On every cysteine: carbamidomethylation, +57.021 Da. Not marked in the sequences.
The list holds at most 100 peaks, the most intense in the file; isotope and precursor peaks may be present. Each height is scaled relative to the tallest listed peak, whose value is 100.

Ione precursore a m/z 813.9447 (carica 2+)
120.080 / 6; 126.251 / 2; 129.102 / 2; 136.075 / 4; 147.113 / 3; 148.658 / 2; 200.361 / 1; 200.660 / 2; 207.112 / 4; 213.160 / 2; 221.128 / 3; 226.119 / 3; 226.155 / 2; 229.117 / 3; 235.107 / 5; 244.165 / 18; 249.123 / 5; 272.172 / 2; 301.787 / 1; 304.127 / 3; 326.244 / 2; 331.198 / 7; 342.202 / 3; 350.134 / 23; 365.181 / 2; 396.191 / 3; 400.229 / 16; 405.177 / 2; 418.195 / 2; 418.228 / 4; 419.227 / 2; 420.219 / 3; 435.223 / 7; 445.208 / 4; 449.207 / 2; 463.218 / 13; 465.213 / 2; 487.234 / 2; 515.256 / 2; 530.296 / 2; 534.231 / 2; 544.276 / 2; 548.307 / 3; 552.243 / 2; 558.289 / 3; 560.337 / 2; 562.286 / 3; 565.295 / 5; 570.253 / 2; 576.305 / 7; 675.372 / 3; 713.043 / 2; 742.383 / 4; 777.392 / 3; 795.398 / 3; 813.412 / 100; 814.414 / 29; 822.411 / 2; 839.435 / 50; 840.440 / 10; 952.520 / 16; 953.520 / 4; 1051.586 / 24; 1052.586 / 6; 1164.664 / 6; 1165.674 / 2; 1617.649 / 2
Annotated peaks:
839.44 → y9
1051.59 → y11
350.13 → b3
952.52 → y10
400.23 → y4
463.22 → b4
840.44 → y9 M+1
576.31 → b5
435.22 → a4
1052.59 → y11 M+1
120.08 → immonium F
1164.66 → y12
235.11 → b2
953.52 → y10 M+1
207.11 → a2
445.21 → b4-H2O
742.38 → y8
548.31 → a5
558.29 → b5-H2O
675.37 → b6
342.20 → int. DLI
229.12 → int. DL
420.22 → y9++
226.12 → int. GAP
1165.67 → y12 M+1
326.24 → int. LIV
515.26 → y5
213.16 → int. IV
822.41 → y9-NH3
272.17 → y2
Best match: SFDLIVLPGGLN[+0.9840]GAPR
Estimated probability: 0.99
Close rivals: nothing close
Calculated mass: 1625.8777 Da; Error: -1.8 ppm; Matched intensity: 50%; Measured neutral mass: 1625.875 Da; Stretches of unproven order: S1-F2, G9-L11, G13-A14, P15-R16

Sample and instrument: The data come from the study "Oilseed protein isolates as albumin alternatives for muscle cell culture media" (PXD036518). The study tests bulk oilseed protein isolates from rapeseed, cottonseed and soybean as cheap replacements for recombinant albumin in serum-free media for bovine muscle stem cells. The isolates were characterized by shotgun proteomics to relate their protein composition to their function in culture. Experimental condition: organism: Brassica napus; material: rapeseed protein isolate; extract: alkaline extraction, acid precipitation, soluble at pH 7.2, ultrafiltration 3 kDa. Digested with trypsin. Instrument: Orbitrap Exploris 480 (fragmentation by HCD).